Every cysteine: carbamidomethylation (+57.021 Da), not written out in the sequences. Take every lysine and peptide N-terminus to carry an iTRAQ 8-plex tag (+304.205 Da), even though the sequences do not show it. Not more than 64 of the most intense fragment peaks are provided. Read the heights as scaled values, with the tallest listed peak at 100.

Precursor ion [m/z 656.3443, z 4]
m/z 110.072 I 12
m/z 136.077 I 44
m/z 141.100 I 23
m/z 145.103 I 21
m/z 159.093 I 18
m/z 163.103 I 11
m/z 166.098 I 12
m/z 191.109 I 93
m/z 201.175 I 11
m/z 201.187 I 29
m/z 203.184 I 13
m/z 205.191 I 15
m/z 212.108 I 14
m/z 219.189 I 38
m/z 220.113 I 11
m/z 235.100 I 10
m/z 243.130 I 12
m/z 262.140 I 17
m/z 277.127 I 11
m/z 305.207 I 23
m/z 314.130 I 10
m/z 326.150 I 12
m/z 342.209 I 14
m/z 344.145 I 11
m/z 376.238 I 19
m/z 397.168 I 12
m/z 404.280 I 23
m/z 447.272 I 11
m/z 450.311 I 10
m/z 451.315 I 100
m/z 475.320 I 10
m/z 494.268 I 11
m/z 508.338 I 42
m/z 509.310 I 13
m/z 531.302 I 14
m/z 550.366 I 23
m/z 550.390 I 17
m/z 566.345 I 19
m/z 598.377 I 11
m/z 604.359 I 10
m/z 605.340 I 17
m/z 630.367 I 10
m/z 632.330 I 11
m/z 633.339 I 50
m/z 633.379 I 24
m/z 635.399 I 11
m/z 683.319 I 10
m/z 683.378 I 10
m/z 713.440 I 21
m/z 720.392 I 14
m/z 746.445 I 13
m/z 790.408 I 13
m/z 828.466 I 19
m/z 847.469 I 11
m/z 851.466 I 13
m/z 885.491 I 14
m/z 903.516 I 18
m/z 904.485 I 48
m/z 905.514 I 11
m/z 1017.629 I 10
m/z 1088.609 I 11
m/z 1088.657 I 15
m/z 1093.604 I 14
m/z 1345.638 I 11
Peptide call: VDNITGIAYAMDLLDYVK [0.99]
PTMs: only the fixed ones
Chemical formula: C105[13C]14H192N26[15N]2O35S
Precursor mass error: -28.8 ppm
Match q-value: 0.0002
Peak annotations: 451.315 y1 +K, 550.390 y2 +V, 713.440 y3 +Y, 828.466 y4 +D, 404.280 b1 +V, 633.339 b3 +DN, 746.445 b4 +I, 847.469 b5 +T, 904.485 b6 +G, 1088.609 b8 +IA, 851.466 y12-NH3^2, 605.340 a3, 136.077 immonium Y, 305.207 cleaved tag

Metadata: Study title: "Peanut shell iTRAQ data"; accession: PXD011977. Species of origin: Arachis hypogaea. Digested with trypsin. Mass spectrometer used: TripleTOF 5600.